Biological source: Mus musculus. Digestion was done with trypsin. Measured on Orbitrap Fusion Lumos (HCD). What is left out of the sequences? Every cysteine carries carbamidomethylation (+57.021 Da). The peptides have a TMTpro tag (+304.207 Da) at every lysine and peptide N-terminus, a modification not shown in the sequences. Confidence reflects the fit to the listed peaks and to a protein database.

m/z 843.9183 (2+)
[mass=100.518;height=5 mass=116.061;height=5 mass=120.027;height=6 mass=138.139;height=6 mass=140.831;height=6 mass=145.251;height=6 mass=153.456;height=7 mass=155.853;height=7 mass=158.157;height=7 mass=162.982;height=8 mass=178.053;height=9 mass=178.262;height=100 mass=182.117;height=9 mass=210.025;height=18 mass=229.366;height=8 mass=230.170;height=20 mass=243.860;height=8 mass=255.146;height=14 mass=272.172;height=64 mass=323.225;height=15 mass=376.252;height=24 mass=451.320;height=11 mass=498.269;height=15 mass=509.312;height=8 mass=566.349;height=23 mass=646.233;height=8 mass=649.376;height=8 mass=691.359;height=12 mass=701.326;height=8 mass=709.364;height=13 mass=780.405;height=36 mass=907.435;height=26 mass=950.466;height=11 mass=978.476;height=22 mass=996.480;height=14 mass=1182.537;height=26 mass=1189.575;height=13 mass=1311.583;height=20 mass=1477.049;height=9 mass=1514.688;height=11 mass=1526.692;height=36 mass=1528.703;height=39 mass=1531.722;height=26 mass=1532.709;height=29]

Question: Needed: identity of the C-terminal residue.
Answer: Residue: arginine (R).

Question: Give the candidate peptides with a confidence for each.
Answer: AEGESEAPNPEPR - almost certain

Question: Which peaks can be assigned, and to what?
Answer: {"y2": 272.172, "y4": 498.269, "y6": 709.364, "y7": 780.405, "y9": 996.480, "y11": 1182.537, "y12": 1311.583, "b1": 376.252, "b4": 691.359, "b6": 907.435, "b7": 978.476, "b9": 1189.575, "y2-NH3": 255.146}

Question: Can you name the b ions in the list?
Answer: b1, b4, b6, b7 and b9.

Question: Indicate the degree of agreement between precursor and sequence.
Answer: +2.3 ppm, based on a calculated m/z of 843.9163.

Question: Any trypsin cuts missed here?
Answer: No, none.